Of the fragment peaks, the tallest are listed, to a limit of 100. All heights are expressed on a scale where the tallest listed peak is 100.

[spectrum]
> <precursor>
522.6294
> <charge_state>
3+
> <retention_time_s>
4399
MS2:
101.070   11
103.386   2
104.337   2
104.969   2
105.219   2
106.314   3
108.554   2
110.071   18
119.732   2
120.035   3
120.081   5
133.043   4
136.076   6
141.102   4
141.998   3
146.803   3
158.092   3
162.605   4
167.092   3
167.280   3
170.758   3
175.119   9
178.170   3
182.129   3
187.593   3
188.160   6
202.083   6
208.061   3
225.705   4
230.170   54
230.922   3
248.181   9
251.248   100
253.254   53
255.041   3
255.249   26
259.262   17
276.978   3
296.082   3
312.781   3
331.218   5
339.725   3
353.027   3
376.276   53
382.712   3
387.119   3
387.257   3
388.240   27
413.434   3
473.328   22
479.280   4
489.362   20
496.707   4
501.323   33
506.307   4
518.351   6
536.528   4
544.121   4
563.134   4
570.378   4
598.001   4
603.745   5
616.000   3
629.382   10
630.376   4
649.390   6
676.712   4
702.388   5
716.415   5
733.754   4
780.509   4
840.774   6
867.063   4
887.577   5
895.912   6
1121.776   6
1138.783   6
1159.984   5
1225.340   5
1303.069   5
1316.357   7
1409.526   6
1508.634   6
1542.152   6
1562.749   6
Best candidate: [TMT6plex]-TGIQSNSC[Carbamidomethyl]LK[TMT6plex] [99%]
Formula: C60[13C]8H118N16[15N]2O21S; Mass error: +1.0 ppm; Share of listed intensity explained: 34%; Cleavages seen: 8 of 9; From protein: VWFA domain-containing protein (MGAL_10B020814, A0A8B6CPW3); Protein positions: 539-548; Species: Mytilus galloprovincialis; Order taken from the database: N6-S7
Fragment assignments: 101.070 = immonium Q; 133.043 = immonium C(cam); 230.170 = tag ion; 331.218 = b1+; 376.276 = y1+; 388.240 = b2+; 473.328 = a3+; 489.362 = y2+; 501.323 = b3+; 629.382 = b4+; 649.390 = y3+; 716.415 = b5+

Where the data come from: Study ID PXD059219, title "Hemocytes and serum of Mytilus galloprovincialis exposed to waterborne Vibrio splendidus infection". The sample originates from Mytilus galloprovincialis. Recorded for this sample: run type: fraction series; material: hemocytes; tmt mix: 5 control and 5 Vibrio splendidus infected pools; fraction: high pH fraction 6. Peptides were produced with trypsin as the protease. Acquisition was done on LTQ Orbitrap Elite.